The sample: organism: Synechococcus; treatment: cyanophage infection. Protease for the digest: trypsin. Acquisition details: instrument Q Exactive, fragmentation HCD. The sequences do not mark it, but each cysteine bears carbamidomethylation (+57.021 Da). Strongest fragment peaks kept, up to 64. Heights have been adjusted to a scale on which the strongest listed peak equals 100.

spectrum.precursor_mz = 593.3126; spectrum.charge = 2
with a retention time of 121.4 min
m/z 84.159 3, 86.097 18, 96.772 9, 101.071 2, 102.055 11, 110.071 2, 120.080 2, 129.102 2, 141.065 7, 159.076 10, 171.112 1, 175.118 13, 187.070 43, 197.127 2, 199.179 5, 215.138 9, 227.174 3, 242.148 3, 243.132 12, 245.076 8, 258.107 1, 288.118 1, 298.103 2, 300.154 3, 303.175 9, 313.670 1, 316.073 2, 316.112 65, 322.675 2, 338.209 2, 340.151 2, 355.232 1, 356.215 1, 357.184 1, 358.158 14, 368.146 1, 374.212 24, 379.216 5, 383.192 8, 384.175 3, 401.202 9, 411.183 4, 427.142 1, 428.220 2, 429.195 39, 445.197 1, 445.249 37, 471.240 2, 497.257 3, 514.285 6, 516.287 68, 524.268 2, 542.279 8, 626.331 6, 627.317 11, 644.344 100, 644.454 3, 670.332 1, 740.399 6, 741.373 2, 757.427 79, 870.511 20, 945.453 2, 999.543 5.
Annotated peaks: 175.118 (y1 +R), 303.175 (y2 +Q), 374.212 (y3 +A), 445.249 (y4 +A), 516.287 (y5 +A), 644.344 (y6 +Q), 322.675 (y6^2+), 757.427 (y7 +L), 379.216 (y7^2+), 870.511 (y8 +L), 999.543 (y9 +E), 187.070 (b2 +AD), 316.112 (b3 +E), 429.195 (b4 +L), 542.279 (b5 +L), 670.332 (b6 +Q), 741.373 (b7 +A), 357.184 (y3-NH3), 428.220 (y4-NH3), 627.317 (y6-NH3), 740.399 (y7-NH3), 298.103 (b3-H2O), 411.183 (b4-H2O), 524.268 (b5-H2O), 159.076 (a2), 288.118 (a3), 401.202 (a4), 514.285 (a5), 199.179 (int LL-CO), 215.138 (int EL-CO), 227.174 (int LL), 242.148 (int LQ), 243.132 (int EL), 245.076 (int DE), 340.151 (int DEL-H2O), 355.232 (int LLQ), 356.215 (int ELL), 358.158 (int DEL), 471.240 (int DELL), 86.097 (L/I immonium), 101.071 (Q immonium), 102.055 (E immonium)
Ranked matches:
  ADELLQAAAQR (confidence 0.99)
Formula: C49H84N16O18
Matched intensity: 91%
Bonds covered: 9 of 10